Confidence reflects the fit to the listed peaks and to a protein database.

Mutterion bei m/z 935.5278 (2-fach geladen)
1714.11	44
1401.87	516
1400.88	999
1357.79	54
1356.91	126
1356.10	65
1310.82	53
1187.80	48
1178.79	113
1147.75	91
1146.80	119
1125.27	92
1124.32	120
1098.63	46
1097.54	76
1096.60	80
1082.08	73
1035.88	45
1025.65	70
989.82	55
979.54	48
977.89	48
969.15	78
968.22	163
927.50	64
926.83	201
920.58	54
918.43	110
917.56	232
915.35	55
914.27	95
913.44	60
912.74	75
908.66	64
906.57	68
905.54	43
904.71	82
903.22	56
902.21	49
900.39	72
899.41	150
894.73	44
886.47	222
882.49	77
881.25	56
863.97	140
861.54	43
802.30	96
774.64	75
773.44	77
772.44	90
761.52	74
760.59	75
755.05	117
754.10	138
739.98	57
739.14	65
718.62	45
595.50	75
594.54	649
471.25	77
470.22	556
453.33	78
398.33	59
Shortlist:
1. RVVDGIQLQGGTILGTSR	90%
PTMs: none; Monoisotopic mass: 1869.0432 Da; Precursor mass error: -1.2 ppm; Matched intensity: 32%; Bond coverage: 3 of 17; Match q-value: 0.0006; Precursor neutral mass: 1869.041 Da
Explained peaks: 1400.88 y14, 470.22 b4, 1401.87 y14 iso1, 926.83 prec-H2O++, 453.33 b4-NH3, 471.25 b4 iso1, 1714.11 y17, 861.54 y9

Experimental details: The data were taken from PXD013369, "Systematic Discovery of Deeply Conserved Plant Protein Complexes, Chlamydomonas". The sample was prepared from Chlamydomonas reinhardtii. Sample conditions: run type: fraction series; strain: UTEX 2337 (cell wall-less); material: whole cells; extract: nuclear extract (CelLytic PN kit); method: size exclusion fractionation (BioSep-SEC-s4000), Orbitrap Fusion; fraction: 27. Proteins were cut into peptides with trypsin. Expect fragment mass errors of up to 0.5 m/z.